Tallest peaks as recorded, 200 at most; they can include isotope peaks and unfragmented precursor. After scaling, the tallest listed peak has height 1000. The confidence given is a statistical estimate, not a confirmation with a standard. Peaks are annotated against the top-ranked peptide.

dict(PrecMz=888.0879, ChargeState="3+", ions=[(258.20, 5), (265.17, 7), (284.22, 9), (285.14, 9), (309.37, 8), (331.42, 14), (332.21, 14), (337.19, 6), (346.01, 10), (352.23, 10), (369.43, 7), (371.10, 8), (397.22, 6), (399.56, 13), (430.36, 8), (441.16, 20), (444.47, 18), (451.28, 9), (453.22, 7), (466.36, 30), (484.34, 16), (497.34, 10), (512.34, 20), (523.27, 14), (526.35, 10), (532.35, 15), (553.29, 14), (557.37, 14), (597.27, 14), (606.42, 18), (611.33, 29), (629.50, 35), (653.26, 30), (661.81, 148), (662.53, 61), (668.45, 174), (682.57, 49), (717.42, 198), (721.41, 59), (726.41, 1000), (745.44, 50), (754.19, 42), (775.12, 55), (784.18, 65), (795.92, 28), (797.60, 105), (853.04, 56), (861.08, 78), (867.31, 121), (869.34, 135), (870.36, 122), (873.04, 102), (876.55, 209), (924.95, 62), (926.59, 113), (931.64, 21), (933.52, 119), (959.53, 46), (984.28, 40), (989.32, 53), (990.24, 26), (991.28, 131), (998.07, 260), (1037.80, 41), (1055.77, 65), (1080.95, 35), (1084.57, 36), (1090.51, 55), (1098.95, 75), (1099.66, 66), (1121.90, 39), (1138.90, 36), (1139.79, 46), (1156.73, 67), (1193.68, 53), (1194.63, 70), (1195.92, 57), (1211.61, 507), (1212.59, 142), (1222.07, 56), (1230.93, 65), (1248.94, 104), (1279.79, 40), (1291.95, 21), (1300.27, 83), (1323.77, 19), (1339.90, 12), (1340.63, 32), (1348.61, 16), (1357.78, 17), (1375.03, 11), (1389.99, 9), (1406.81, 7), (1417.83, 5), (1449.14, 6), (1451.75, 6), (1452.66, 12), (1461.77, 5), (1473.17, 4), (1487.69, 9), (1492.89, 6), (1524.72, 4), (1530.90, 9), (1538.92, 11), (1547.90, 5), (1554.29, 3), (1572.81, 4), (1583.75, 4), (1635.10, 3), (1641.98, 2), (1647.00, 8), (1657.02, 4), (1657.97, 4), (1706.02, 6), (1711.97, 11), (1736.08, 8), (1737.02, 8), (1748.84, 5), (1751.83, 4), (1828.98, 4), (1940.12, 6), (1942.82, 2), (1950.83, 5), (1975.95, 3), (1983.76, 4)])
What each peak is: b4 466.36 | y11^2 or b11-H2O^2 661.81 | y6 668.45 | b6 682.57 | y12-H2O^2 717.42 | y12^2 726.41 | y13-H2O^2 775.12 | y13^2 784.18 | y7 797.60 | b14^2 869.34 | y8 926.59 | a8 931.64 | b15^2 933.52 | b8 959.53 | y16^2 991.28 | b16^2 998.07 | y10 1156.73 | b10-H2O 1193.68 | b10-NH3 1194.63 | b10 1211.61 | b10+i 1212.59 | y21^2 1248.94 | b11 1340.63
Putative peptide: R[+10.0083]AVESEYNHDER[+10.0083]TEEEPSVLSR[+10.0083] (near certain)
Elemental formula: C90[13C]18H170N22[15N]12O43 | Explained intensity: 58% | Bond coverage: 11 of 21 | Protein: Uncharacterized protein (NWMN_0969, A0A0H3KFQ4) | Taxon: Staphylococcus aureus

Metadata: Species: Staphylococcus aureus subsp. aureus str. Newman. The protease used was trypsin. Expect fragment mass errors of up to 0.5 m/z.